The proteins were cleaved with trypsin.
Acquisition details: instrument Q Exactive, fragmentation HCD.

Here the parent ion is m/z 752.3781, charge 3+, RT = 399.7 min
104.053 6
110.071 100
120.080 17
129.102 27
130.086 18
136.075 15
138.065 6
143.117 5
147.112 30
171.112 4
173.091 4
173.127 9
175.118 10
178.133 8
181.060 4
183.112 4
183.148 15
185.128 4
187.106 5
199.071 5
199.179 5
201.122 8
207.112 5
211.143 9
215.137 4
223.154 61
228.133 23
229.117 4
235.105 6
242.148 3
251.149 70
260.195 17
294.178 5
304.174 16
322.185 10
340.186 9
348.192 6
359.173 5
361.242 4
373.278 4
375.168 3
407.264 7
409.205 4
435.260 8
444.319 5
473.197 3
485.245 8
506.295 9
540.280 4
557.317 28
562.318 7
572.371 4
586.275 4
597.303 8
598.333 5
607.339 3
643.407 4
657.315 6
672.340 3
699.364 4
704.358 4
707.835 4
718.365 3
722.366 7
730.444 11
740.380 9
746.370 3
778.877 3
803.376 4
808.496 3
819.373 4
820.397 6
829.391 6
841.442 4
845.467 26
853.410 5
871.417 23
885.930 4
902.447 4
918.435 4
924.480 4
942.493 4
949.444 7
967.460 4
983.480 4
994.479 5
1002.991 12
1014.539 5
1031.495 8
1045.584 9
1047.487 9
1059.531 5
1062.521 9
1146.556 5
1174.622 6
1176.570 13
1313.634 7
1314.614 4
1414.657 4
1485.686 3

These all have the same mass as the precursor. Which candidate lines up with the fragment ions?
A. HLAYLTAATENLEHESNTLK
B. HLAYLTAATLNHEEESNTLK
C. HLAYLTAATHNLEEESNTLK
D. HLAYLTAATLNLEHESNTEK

(C)

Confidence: almost certain, 99%
Explained peaks: 110.071 immonium H | 129.102 y1-18 | 130.086 y1-17 | 136.075 immonium Y | 147.112 y1 | 173.091 internal TA | 185.128 internal LA | 207.112 internal AY-28 | 215.137 internal LT | 223.154 a2 | 235.105 internal AY | 251.149 b2 | 260.195 y2 | 304.174 b3-18 | 322.185 b3 | 348.192 internal LAY | 361.242 y3 | 485.245 b4 | 540.280 b10^2 | 562.318 y5 | 597.303 b11^2 | 598.333 b5 | 657.315 y11^2 | 707.835 y12^2 | 718.365 b13^2 | 746.370 precursor-18^3 | 778.877 y14^2 | 803.376 y7-17 | 820.397 y7 | 829.391 y15^2 | 841.442 b8 | 885.930 y16^2 | 924.480 b9-18 | 942.493 b9 | 949.444 y8 | 967.460 y17^2 | 994.479 y18-17^2 | 1002.991 y18^2 | 1059.531 y19^2 | 1062.521 y9 | 1176.570 y10 | 1313.634 y11 | 1414.657 y12 | 1485.686 y13
Likely interfering peptide: INMVEVM[+15.9949]DPWVR (2+, m/z 752.87): 175.118 y1 | 228.133 b2 | 359.173 b3 | 557.317 y4 | 672.340 y5 | 819.373 y6 | 1047.487 y8 | 1146.556 y9